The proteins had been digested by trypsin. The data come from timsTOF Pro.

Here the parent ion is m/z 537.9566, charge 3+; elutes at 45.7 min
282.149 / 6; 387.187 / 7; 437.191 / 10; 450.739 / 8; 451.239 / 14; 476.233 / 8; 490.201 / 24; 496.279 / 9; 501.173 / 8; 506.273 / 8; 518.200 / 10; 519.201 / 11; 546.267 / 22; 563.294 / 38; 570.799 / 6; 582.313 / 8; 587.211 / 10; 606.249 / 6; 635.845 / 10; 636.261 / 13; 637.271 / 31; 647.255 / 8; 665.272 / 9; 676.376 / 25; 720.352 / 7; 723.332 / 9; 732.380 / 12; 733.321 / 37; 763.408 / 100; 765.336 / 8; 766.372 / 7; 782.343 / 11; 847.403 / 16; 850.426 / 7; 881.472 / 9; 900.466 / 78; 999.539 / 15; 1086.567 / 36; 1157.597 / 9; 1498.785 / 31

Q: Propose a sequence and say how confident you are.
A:
1) LGGNLASVHSLPQYR (99%)

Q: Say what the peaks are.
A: 282.149 y4^2 | 450.739 y7^2 | 546.267 y4-NH3 | 563.294 y4 | 570.799 y10-NH3^2 | 635.845 y11^2 | 676.376 y5 | 763.408 y6 | 900.466 y7 | 999.539 y8 | 1086.567 y9 | 1157.597 y10 | 1498.785 y14